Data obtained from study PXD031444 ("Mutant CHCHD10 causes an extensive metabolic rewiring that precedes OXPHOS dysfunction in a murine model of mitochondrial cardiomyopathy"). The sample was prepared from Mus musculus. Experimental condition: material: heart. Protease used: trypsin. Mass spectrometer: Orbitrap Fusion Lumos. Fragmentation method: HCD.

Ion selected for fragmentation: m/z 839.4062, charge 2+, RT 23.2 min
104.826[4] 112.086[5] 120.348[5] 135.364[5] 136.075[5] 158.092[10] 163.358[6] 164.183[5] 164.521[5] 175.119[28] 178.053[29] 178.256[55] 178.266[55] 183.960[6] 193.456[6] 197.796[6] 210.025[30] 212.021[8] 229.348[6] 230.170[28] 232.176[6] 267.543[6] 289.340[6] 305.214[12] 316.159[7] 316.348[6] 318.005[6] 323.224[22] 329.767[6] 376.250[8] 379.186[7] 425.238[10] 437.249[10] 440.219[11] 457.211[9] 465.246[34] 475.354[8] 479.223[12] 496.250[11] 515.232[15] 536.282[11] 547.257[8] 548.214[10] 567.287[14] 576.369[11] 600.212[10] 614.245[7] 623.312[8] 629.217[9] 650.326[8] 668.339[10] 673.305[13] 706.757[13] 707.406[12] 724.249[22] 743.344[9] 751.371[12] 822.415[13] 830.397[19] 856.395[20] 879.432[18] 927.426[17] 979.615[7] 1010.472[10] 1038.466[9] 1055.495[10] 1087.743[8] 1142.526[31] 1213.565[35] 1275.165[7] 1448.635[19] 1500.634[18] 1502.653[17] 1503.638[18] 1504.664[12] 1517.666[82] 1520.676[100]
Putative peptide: [+304.2071]-C[+57.0215]ASQAGMTAYGTR
Estimated confidence: 99%
Share of listed intensity explained: 32%; Bonds covered: 10 of 12; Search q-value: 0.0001; Order not fixed by the main ion series: Y10-T12
Interpreted peaks:
* 1213.565 = y12
* 465.246 = b1
* 1142.526 = y11
* 175.119 = y1
* 856.395 = y8
* 830.397 = prec-H2O++
* 879.432 = b6
* 927.426 = y9
* 567.287 = y5
* 822.415 = b5
* 751.371 = b4
* 305.214 = cleaved tag
* 479.223 = y4-NH3
* 496.250 = y4
* 536.282 = b2
* 1010.472 = b7
* 158.092 = y1-NH3
* 437.249 = a1
* 1055.495 = y10
* 668.339 = y6
* 1038.466 = y10-NH3
* 623.312 = b3
* 650.326 = y6-H2O
* 316.159 = y3-NH3
* 136.075 = Imm-Y
* 112.086 = Imm-R-NH3